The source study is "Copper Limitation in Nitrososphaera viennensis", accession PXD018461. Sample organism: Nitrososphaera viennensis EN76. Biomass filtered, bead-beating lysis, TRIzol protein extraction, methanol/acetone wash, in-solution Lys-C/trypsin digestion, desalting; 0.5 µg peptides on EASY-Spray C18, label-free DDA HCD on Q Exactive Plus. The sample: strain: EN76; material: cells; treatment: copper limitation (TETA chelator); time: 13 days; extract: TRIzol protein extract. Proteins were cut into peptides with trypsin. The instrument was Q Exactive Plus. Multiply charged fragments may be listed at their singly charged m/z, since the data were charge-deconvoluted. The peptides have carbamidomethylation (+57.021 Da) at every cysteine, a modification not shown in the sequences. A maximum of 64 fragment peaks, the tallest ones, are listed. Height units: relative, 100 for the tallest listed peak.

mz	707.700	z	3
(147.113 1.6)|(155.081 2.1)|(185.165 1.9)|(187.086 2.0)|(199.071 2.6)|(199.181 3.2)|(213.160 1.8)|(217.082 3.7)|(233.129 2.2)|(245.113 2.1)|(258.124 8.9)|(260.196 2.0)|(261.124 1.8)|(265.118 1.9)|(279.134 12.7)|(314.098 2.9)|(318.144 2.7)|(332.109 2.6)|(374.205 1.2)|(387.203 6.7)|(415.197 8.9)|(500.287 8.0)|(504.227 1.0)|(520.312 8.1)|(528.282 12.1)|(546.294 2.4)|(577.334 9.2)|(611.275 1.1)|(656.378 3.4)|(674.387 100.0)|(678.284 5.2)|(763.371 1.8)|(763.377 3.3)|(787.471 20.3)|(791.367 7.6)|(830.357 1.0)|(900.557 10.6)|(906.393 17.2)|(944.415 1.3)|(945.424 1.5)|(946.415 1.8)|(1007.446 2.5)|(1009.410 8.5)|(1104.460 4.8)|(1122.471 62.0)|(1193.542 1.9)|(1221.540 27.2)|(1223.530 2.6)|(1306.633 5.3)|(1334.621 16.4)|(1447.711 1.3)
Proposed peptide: YERDNIDTDVIIPGPYLK
Confidence: very high, 99%
Molecular formula: C96H149N23O31
Monoisotopic mass: 2120.0790 Da
Explained intensity: 84%
Cleavages seen: 12 of 17
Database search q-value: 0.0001
Fragment ions:
y1 147.113
internal-PG 155.081
internal-VI-CO 185.165
internal-DT-H2O 199.071
internal-VI 213.160
internal-DT 217.082
internal-PY-CO 233.129
y2 260.196
internal-PY 261.124
a2 265.118
internal-DTD-H2O 314.098
internal-GPY 318.144
internal-DTD 332.109
internal-PYL 374.205
internal-PGPY 415.197
b8^2 504.227
y4 520.312
internal-PGPYL 528.282
y5 577.334
b10^2 611.275
y6 674.387
b5 678.284
a6 763.371
y7 787.471
b6 791.367
y8 900.557
b7 906.393
b8 1007.446
b9-H2O 1104.460
b9 1122.471
a10 1193.542
b10 1221.540
a11 1306.633
b11 1334.621
b12 1447.711